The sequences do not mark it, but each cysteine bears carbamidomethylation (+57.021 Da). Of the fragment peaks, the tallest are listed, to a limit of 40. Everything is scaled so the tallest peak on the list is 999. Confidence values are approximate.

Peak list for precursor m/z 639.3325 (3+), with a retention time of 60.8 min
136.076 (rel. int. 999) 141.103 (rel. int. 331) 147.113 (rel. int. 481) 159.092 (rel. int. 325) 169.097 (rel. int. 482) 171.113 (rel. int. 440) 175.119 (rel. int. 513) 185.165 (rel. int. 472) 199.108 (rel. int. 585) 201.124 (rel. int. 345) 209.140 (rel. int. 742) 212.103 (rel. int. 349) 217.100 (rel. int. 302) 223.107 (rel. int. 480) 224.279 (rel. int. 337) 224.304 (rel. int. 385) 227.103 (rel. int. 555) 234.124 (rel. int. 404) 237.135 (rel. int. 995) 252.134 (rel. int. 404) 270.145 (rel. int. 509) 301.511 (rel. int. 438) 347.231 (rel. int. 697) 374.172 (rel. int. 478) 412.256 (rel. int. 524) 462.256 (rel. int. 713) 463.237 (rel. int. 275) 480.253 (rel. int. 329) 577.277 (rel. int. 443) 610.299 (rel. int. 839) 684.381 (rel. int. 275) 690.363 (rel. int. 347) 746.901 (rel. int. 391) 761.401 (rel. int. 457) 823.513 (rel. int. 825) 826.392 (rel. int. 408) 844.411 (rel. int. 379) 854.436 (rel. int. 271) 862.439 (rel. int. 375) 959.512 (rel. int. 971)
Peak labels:
  147.113 y1 +K
  347.231 y3 +SL
  462.256 y4 +N(+0.98)
  577.277 y5 +D
  690.363 y6 +I
  761.401 y7 +A
  862.439 y8 +T
  959.512 y9 +P
  480.253 y9 2+
  237.135 b2 +HV
  463.237 b4 +PE
  610.299 b5 +F
  844.411 b7 +FS
  826.392 b7-H2O
  209.140 a2
  171.113 int. PT-CO
  199.108 int. PT
  201.124 int. SL
  227.103 int. PE
  252.134 int. PTA-H2O
  270.145 int. PTA
  374.172 int. PEF
Candidate sequences:
- HVPEFFSLPTAIDN(+0.98)SLK (0.98)
Error: +1.5 ppm
Cleavages seen: 12 of 16
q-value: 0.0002
Source protein: Phosphoserine aminotransferase (serC, A0ABY6I9B9)
Location: 226-242
Neutral mass: 1914.976 Da

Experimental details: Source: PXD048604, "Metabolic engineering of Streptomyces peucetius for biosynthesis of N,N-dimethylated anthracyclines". The origin of the sample is Streptomyces peucetius subsp. caesius. Proteolysis: trypsin. The peptide ions were fragmented by HCD; the mass spectrometer was Q Exactive HF.